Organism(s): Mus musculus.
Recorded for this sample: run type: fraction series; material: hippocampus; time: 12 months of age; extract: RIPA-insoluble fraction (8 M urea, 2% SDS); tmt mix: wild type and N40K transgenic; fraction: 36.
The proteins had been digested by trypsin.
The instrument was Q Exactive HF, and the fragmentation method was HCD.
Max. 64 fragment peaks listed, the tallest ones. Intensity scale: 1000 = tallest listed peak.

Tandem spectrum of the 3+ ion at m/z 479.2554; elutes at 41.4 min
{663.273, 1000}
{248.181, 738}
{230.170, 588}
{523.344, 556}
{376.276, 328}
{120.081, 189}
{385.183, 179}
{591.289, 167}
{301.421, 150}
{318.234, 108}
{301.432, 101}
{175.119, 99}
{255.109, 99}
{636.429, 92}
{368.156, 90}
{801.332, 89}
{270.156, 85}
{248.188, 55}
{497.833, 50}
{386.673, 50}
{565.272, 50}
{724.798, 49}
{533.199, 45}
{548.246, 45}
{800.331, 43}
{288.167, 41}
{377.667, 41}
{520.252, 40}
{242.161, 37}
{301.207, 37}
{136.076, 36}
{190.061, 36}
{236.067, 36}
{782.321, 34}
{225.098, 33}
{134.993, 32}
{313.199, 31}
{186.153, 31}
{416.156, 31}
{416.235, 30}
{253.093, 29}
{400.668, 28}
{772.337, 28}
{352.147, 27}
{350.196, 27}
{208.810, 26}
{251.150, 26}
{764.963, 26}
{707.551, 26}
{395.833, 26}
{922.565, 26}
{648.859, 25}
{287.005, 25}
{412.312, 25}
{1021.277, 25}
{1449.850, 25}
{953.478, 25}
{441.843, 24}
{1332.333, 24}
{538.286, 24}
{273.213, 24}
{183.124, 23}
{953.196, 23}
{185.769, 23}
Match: [+42.0106]-ARDYDHLFK[+229.1629] (99%)
Mods: acetylation on the N-terminus and a TMT 6/10/11-plex tag on K9; Error: -1.0 ppm; Explained intensity: 57%; Cleavages seen: 7 of 8; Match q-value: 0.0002; Taxon: Mus musculus; Precursor neutral mass: 1434.744 Da; Order not fixed by the main ion series: A1-R2
Fragment ions: 120.081 imm F, 136.076 imm Y, 225.098 internal DH-CO, 230.170 tag ion, 242.161 a2+, 251.150 internal HL, 253.093 internal DH, 270.156 b2+, 368.156 b3-NH3+, 376.276 y1+, 385.183 b3+, 400.668 b6++, 416.156 internal YDH, 520.252 a4+, 523.344 y2+, 548.246 b4+, 636.429 y3+, 663.273 b5+, 772.337 a6+, 782.321 b6-H2O+, 800.331 b6+